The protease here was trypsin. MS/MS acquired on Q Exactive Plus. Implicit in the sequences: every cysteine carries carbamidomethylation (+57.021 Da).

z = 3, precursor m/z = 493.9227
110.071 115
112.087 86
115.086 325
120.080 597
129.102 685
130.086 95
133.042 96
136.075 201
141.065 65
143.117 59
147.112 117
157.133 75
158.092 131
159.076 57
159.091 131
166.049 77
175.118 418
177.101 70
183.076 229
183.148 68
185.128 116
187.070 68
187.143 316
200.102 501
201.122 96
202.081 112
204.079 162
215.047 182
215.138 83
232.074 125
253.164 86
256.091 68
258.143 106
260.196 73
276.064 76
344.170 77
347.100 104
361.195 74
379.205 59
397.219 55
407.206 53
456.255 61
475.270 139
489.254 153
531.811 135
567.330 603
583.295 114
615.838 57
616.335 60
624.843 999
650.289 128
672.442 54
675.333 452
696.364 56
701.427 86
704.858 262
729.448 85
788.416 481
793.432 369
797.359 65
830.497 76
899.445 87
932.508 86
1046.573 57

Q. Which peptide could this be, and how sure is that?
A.
1) ACDALRPLGFGFR | high, 99%

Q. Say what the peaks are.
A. 112.087 = Imm-R-NH3, 120.080 = Imm-F, 133.042 = Imm-C(cam), 157.133 = AL-CO internal, 158.092 = y(1)-NH3, 159.076 = DA-CO internal, 175.118 = y(1), 185.128 = AL internal, 187.070 = DA internal, 204.079 = a(2), 232.074 = b(2), 276.064 = CD internal, 347.100 = b(3), 361.195 = y(3)-H2O, 379.205 = y(3), 397.219 = y(7)^2, 456.255 = DALR internal, 475.270 = y(8)^2, 531.811 = y(9)^2, 567.330 = y(10)^2, 583.295 = y(5), 615.838 = y(11)-H2O^2, 616.335 = y(11)-NH3^2, 624.843 = y(11)^2, 704.858 = y(12)^2, 793.432 = y(7), 932.508 = y(8)-NH3